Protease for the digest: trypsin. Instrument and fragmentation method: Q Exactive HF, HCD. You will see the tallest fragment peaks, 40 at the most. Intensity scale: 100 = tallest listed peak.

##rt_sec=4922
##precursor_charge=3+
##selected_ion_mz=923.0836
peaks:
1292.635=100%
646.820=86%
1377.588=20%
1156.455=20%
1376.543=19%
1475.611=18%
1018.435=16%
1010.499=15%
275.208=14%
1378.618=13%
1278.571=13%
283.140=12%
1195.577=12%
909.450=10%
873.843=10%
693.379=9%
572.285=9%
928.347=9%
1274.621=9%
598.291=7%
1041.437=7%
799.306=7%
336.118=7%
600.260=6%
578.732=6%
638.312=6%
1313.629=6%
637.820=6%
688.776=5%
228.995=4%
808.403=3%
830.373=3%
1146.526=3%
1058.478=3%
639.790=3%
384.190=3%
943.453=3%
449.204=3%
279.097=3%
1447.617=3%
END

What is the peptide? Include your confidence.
{"KQM(ox)S(ph)VEELDYGVPGQTTDTTTDKK": 0.99}

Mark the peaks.
275.208 = y2 | 693.379 = y6 | 808.403 = y7 | 909.450 = y8 | 1010.499 = y9 | 1195.577 = y11 | 598.291 = y11²⁺ | 1292.635 = y12 | 646.820 = y12²⁺ | 799.306 = b6 | 928.347 = b7 | 1041.437 = b8 | 1156.455 = b9 | 578.732 = b9²⁺ | 1376.543 = b11 | 688.776 = b11²⁺ | 1475.611 = b12 | 1274.621 = y12-H2O | 637.820 = y12-H2O²⁺ | 638.312 = y12-NH3²⁺ | 572.285 = b5-H3PO4 | 830.373 = b7-H3PO4 | 943.453 = b8-H3PO4 | 1058.478 = b9-H3PO4 | 1278.571 = b11-H3PO4 | 639.790 = b11-H3PO4²⁺ | 1447.617 = a12 | 279.097 = DY internal | 283.140 = PGQ internal | 336.118 = DYG internal | 384.190 = PGQT internal | 449.204 = LDYG internal | 600.260 = PGQTTD internal